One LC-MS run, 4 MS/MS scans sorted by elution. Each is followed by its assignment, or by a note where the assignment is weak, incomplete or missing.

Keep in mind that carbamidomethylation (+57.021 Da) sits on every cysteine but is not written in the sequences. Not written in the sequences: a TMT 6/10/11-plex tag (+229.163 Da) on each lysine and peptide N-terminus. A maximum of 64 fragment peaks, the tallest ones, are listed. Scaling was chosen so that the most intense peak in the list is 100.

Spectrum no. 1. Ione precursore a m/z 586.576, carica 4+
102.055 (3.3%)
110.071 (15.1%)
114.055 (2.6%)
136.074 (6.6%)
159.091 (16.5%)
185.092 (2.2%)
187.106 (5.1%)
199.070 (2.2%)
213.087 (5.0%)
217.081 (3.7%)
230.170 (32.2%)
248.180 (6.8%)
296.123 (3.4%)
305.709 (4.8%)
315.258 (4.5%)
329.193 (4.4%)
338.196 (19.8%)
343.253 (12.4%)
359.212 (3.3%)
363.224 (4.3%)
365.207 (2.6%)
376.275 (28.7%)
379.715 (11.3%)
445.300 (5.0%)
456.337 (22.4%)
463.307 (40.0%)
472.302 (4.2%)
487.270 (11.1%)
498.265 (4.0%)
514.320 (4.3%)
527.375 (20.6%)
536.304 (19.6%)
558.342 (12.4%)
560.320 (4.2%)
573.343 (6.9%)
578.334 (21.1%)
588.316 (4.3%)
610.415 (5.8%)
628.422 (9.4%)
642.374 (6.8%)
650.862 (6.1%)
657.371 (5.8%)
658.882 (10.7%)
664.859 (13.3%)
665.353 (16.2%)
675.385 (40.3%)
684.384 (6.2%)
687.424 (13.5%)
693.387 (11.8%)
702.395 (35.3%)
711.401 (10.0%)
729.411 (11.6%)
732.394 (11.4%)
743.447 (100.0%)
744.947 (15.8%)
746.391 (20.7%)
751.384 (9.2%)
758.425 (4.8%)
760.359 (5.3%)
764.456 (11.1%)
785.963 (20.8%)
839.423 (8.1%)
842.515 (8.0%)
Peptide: ILATDVSSKNT[Phospho]PDSK
Confidence: very strong
Protein: Centromere protein C (CENPC, Q03188)
Marked peaks:
PD-CO internal	185.092
VS internal	187.106
TD-H2O internal	199.070
PD internal	213.087
TD internal	217.081
intact tag	230.170
a1	315.258
y4-H2O²⁺	329.193
y4²⁺	338.196
b1	343.253
y1	376.275
y5-H3PO4²⁺	379.715
y2-H2O	445.300
b2	456.337
y2	463.307
b3	527.375
y3-H2O	560.320
y3	578.334
b4-H2O	610.415
b4	628.422
y4-H2O	657.371
y8-H3PO4²⁺	658.882
y4	675.385
b9²⁺	687.424
y9-H3PO4²⁺	702.395
b5	743.447
y9²⁺	751.384
y5-H3PO4	758.425
b11-H3PO4²⁺	785.963
b6	842.515

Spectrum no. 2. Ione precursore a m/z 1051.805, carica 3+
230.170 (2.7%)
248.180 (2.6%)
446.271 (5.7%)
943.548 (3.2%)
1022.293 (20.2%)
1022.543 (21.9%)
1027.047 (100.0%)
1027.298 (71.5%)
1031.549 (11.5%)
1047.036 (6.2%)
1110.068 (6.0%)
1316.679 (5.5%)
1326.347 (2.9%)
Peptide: no confident match

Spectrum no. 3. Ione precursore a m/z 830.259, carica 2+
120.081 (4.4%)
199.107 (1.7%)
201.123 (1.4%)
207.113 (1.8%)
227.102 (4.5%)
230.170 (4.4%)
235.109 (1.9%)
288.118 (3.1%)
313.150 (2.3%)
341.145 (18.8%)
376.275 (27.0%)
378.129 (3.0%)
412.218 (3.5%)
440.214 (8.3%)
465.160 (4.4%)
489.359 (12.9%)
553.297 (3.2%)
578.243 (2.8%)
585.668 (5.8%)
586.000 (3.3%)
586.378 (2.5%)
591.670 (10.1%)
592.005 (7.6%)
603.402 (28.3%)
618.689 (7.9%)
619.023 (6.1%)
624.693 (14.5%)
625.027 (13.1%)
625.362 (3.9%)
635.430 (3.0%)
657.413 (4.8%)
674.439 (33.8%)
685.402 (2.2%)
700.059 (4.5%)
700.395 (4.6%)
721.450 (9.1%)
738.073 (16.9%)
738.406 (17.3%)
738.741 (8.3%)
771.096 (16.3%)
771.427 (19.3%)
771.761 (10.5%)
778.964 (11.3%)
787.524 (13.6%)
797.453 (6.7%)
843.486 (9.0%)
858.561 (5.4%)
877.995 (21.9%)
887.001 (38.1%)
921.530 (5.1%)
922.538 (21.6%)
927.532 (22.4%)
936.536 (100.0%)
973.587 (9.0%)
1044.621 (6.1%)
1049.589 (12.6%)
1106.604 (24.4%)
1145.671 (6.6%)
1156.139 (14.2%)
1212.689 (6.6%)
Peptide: no confident match

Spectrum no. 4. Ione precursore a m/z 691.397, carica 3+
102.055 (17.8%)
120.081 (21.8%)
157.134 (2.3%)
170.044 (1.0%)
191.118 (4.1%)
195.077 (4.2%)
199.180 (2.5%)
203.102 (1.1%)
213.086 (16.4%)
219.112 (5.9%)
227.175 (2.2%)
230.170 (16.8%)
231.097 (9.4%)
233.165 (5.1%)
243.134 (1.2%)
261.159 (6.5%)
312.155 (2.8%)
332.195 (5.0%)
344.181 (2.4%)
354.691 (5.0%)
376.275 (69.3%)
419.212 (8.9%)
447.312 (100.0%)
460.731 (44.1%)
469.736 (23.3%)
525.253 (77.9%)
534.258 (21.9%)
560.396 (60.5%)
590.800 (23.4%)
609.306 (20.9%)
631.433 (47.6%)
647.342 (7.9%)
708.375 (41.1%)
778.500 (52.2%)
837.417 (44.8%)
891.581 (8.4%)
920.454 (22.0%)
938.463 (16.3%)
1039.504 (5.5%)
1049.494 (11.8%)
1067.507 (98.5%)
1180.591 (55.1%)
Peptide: no confident match

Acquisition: Organism: Homo sapiens. The sample: strain: NCI-H1155; material: cells; health: lung cancer cell line; dose: 1 µM; time: 3 h; extract: IMAC phosphopeptide enrichment; tmt channels: DMSO vehicle, foretinib, cabozantinib (duplicates each). Peptides were generated by digestion with trypsin. Recorded on Q Exactive.